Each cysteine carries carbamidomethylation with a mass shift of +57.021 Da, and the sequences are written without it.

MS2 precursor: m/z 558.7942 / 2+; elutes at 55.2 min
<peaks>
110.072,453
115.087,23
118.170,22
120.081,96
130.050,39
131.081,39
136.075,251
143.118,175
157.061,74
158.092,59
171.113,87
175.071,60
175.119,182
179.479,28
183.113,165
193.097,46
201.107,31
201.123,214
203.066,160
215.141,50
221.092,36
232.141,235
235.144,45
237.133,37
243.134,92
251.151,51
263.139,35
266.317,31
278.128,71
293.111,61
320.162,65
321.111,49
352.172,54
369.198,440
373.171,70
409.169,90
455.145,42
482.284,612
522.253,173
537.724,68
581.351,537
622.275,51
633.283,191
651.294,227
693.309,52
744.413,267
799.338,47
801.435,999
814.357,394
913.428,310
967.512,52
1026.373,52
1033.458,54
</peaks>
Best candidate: SDLGYVIHGR [secure]
PTMs: none; Theoretical neutral mass: 1115.5724 Da; Error: +1.3 ppm; Bond coverage: 8 of 9; Protein match: Ectonucleotide pyrophosphatase/phosphodiesterase family member 7 (ENPP7, Q6UWV6); Location: 334-343; Protein's organism: Homo sapiens
Peaks accounted for:
<peaks>
110.072,453 (imm H)
115.087,23 (unassigned)
118.170,22 (unassigned)
120.081,96 (unassigned)
130.050,39 (unassigned)
131.081,39 (unassigned)
136.075,251 (imm Y)
143.118,175 (internal LG-CO)
157.061,74 (unassigned)
158.092,59 (y1-NH3)
171.113,87 (internal LG)
175.071,60 (a2)
175.119,182 (y1)
179.479,28 (unassigned)
183.113,165 (unassigned)
193.097,46 (internal GY-CO)
201.107,31 (unassigned)
201.123,214 (unassigned)
203.066,160 (b2)
215.141,50 (unassigned)
221.092,36 (internal GY)
232.141,235 (y2)
235.144,45 (internal YV-CO)
237.133,37 (unassigned)
243.134,92 (unassigned)
251.151,51 (internal IH)
263.139,35 (internal YV)
266.317,31 (unassigned)
278.128,71 (unassigned)
293.111,61 (unassigned)
320.162,65 (internal GYV)
321.111,49 (unassigned)
352.172,54 (y3-NH3)
369.198,440 (y3)
373.171,70 (b4)
409.169,90 (unassigned)
455.145,42 (unassigned)
482.284,612 (y4)
522.253,173 (unassigned)
537.724,68 (unassigned)
581.351,537 (y5)
622.275,51 (unassigned)
633.283,191 (unassigned)
651.294,227 (unassigned)
693.309,52 (unassigned)
744.413,267 (y6)
799.338,47 (unassigned)
801.435,999 (y7)
814.357,394 (unassigned)
913.428,310 (unassigned)
967.512,52 (unassigned)
1026.373,52 (unassigned)
1033.458,54 (unassigned)
</peaks>

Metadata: Sample source (organism): Homo sapiens. These are HCD spectra.